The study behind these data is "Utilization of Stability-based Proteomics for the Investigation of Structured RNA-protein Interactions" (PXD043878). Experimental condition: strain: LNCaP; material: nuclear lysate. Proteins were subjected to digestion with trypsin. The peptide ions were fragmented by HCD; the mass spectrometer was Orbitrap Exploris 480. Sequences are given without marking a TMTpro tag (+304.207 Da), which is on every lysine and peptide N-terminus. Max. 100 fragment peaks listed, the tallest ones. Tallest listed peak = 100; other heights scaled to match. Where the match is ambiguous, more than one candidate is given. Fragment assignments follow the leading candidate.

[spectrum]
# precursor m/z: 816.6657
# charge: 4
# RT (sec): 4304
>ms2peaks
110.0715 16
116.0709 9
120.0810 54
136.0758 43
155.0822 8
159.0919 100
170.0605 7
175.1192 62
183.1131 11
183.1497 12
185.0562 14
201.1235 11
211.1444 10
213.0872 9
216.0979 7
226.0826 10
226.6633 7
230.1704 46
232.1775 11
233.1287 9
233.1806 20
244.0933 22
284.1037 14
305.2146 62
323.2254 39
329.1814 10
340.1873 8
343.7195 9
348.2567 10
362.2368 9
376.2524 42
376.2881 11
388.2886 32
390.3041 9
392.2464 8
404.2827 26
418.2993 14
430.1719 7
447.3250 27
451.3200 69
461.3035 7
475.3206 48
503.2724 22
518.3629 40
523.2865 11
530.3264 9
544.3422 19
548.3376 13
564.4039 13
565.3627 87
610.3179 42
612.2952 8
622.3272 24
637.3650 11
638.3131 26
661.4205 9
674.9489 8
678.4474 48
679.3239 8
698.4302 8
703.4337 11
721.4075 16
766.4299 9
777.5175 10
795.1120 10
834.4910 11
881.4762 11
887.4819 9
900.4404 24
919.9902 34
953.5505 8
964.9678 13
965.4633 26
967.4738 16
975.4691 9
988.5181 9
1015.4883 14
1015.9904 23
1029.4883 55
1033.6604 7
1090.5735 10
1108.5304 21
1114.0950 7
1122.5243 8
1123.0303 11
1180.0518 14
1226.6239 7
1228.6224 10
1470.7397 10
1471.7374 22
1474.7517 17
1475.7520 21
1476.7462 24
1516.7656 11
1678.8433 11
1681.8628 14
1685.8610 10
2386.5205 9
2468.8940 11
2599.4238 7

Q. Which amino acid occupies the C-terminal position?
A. K = lysine.

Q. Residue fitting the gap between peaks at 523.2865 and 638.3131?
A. That is a gap of 115.0266, so it matches aspartate (D) (residue mass 115.0269).

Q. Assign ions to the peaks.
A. 451.3200 (y1 +K), 565.3627 (y2 +N), 678.4474 (y3 +L), 777.5175 (y4 +V), 392.2464 (b1 +S), 523.2865 (b2 +M), 638.3131 (b3 +D), 967.4738 (b6 +LSE), 900.4404 (b13^2), 964.9678 (b14^2 +E), 1029.4883 (b15^2 +E), 1122.5243 (b16^2 +W), 548.3376 (y2-NH3), 661.4205 (y3-NH3), 610.3179 (a3), 430.1719 (EWN internal), 136.0758 (immonium Y), 159.0919 (immonium W), 305.2146 (cleaved tag), 965.4633 (b14^2+i), 1123.0303 (b16^2+i)

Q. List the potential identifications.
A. SMDLSEYIIRGDDEEWNEVLNK
Match probability: 99%